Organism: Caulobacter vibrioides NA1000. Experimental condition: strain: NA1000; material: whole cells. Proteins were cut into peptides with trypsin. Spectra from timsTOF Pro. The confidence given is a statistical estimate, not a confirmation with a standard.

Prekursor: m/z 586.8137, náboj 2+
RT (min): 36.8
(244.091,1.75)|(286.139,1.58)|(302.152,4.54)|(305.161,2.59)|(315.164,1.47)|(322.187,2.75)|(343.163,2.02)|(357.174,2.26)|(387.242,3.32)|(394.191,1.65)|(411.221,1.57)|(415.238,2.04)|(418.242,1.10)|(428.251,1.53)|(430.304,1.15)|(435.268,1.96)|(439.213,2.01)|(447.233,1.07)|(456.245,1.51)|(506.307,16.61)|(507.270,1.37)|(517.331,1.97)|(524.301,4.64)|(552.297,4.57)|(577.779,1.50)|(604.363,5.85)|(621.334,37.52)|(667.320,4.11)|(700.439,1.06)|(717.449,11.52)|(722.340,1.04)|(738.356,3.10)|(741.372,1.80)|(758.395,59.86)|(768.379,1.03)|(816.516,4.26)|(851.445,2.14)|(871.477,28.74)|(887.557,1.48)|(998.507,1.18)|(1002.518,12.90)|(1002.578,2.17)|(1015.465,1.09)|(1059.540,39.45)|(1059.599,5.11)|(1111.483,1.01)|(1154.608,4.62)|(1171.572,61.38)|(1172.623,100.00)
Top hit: IGMLHDALFR, very strong, 99%
Molecular formula: C53H85N15O13S
Explained intensity: 73%
Bonds covered: 9 of 9
Protein: Conserved hypothetical cytosolic protein (CCNA_01139, A0A0H3C6K4)
Taxon: Caulobacter vibrioides
Precursor neutral mass: 1171.613 Da
Peptide ends: one end was not made by the enzyme
Order not shown by the fragments: none
Fragment ions:
mz,ion
322.187,y2
435.268,y3
506.307,y4
621.334,y5
758.395,y6
871.477,y7
1002.518,y8
1059.540,y9
302.152,b3
415.238,b4
552.297,b5
667.320,b6
738.356,b7
851.445,b8
998.507,b9
305.161,y2-NH3
418.242,y3-NH3
741.372,y6-NH3
387.242,a4
524.301,a5
1172.623,prec
439.213,internal-GMLH